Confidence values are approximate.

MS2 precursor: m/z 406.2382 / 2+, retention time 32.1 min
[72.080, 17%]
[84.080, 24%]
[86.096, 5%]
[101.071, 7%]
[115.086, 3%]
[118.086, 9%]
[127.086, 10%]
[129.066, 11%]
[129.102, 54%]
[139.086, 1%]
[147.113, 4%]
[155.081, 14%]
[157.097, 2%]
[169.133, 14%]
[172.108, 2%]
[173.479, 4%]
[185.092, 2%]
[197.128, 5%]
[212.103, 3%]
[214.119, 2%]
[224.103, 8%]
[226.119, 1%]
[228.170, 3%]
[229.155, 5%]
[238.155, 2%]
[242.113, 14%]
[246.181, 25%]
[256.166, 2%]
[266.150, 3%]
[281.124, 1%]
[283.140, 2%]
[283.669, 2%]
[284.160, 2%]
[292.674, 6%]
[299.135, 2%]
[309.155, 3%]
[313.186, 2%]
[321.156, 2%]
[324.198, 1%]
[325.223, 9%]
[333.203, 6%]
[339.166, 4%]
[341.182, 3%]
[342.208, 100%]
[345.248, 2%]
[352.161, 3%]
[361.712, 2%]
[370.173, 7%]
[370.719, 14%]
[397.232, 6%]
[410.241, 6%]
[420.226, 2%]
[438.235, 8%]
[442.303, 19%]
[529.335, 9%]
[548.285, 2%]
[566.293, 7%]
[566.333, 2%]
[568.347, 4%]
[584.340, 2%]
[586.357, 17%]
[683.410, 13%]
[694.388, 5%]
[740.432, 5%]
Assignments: {"immonium V": 72.080, "immonium K-NH3": 84.080, "a2": 101.071, "y1": 118.086, "GP-CO internal": 127.086, "b2": 129.066, "GP internal": 155.081, "SP-CO internal": 157.097, "PV-CO internal": 169.133, "SP internal": 185.092, "PV internal": 197.128, "GPG internal": 212.103, "PGS-H2O internal": 224.103, "b3": 226.119, "y2-H2O": 228.170, "y2-NH3": 229.155, "PGS internal": 242.113, "y2": 246.181, "y5-H2O++": 256.166, "SPV-H2O internal": 266.150, "b4": 283.140, "SPV internal": 284.160, "GPGS internal": 299.135, "PVK internal": 325.223, "y7-H2O++": 333.203, "PGSP internal": 339.166, "GSPV internal": 341.182, "y7++": 342.208, "y3": 345.248, "b5-H2O": 352.161, "y8-H2O++": 361.712, "b5": 370.173, "y8++": 370.719, "p-H2O++": 397.232, "PGSPV internal": 438.235, "y4": 442.303, "y5": 529.335, "b7-H2O": 548.285, "b7": 566.293, "PGSPVK internal": 566.333, "y6-H2O": 568.347, "y6": 586.357, "y7": 683.410, "b8": 694.388, "y8": 740.432}
Suggested sequence: AGPGSPVKV (0.99)
Formula: C36H62N10O11
Intensity explained: 81%
Bond coverage: 8 of 8
Taxon: Homo sapiens
Residues the ladder does not order: none

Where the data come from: Sample species: Homo sapiens. Experimental condition: run type: fraction series; strain: SK-N-MC expressing HLA-A*02:01; material: cells; health: Ewing sarcoma; treatment: interferon gamma; dose: 100 IU/mL; time: 24 h; extract: HLA class I peptides (bb7.2 immunoprecipitation); fraction: 1. Sample preparation did not include digestion with a protease. The instrument in this experiment was Orbitrap Fusion; ions were fragmented by HCD.